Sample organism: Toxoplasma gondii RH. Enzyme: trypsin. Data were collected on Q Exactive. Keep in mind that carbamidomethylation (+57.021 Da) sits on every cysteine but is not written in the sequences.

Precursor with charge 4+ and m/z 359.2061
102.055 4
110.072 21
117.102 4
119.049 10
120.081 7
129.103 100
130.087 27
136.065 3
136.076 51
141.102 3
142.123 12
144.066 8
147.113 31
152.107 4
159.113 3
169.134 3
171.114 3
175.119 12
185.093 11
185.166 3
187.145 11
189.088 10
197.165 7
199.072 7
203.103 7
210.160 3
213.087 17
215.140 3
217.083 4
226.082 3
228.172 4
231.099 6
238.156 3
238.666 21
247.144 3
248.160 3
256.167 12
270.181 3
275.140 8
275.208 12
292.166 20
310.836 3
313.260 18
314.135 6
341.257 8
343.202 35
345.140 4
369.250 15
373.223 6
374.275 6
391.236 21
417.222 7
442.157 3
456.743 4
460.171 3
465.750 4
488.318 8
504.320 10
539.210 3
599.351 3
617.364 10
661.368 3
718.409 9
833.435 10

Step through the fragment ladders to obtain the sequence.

The precursor appears at m/z 359.2061 with charge 4+; its neutral mass is 1432.795 Da.

The y ions, taken from the C-terminus, build up from water plus a proton (19.018):
y1 147.113: +128.095 = K
y2 275.208: +128.095 = K
y3 374.275: +99.067 = V
y4 488.318: +114.043 = N
y5 617.364: +129.046 = E
y6 718.409: +101.045 = T
y7 833.435: +115.026 = D
Delta mass, final y ion to intact peptide (MH+): 600.37 = a gap, not read here

b series (read from the N-terminus; start 1.007, a proton):
b2 292.166: +291.159 = maybe K + Y; order not shown
b3 391.236: +99.070 = V
b4 504.320: +113.084 = L/I

b 504.320 plus y 833.435 differs from the neutral mass plus two protons by 97.05 = P

What the steps support is <291.159>VLPDTENVKK; they leave the rest open. Read L as L or I.

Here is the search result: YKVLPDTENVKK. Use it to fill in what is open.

YK accounts for the 291.159 gap (calc. 291.158).
Its calculated mass is 1432.793 Da, and the precursor gives 1432.795.

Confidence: confident
Assigned peaks: 129.103 = y1-H2O, 136.076 = Y immonium, 147.113 = y1, 130.087 = y1-NH3, 391.236 = b3, 292.166 = b2, 275.208 = y2, 504.320 = b4, 833.435 = y7, 617.364 = y5, 718.409 = y6, 488.318 = y4, 275.140 = b2-NH3, 341.257 = KVL internal, 417.222 = y7++, 373.223 = b3-H2O, 314.135 = PDT internal, 374.275 = y3, 345.140 = TEN internal, 102.055 = E immonium, 456.743 = y8-H2O++, 465.750 = y8++, 599.351 = y5-H2O, 460.171 = DTEN internal, 310.836 = y8+++